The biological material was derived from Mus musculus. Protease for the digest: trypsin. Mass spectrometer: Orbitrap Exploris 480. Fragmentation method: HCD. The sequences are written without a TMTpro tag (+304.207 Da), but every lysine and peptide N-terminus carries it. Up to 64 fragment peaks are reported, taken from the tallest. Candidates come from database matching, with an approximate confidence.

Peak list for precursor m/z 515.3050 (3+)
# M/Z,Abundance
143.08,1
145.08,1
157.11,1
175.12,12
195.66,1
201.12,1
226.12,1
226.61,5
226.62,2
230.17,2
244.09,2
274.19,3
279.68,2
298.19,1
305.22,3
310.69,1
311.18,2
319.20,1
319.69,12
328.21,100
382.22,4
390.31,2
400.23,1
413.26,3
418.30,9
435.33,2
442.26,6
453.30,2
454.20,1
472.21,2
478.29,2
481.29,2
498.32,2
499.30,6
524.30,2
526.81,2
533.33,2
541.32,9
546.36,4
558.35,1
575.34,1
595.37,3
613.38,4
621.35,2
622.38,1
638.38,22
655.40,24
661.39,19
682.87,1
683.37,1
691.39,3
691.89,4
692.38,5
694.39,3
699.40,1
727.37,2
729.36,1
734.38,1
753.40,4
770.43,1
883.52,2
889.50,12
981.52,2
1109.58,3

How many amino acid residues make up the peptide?
It has 10 residues.

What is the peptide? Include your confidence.
LQDIDPQRVR
Certainty: 99%
Runners-up: none close

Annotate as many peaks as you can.
mz,ion
175.12,y1
274.19,y2
558.35,y4
279.68,y4++
655.40,y5
328.21,y5++
770.43,y6
883.52,y7
442.26,y7++
418.30,b1
546.36,b2
661.39,b3
889.50,b5
157.11,y1-H2O
413.26,y3-NH3
541.32,y4-NH3
638.38,y5-NH3
319.69,y5-NH3++
753.40,y6-NH3
981.52,y8-NH3
1109.58,y9-NH3
390.31,a1
226.12,internal-PQ
244.09,internal-QD
382.22,internal-PQR
472.21,internal-QDID
481.29,internal-PQRV
305.22,intact tag

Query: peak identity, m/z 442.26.
m/z: 442.26 | Ion: y7++ | Description: the last 7 residues (IDPQRVR), charge 2+

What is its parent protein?
Leucine-rich repeat LGI family member 3 (Lgi3, Q8K406), residues 318 to 327.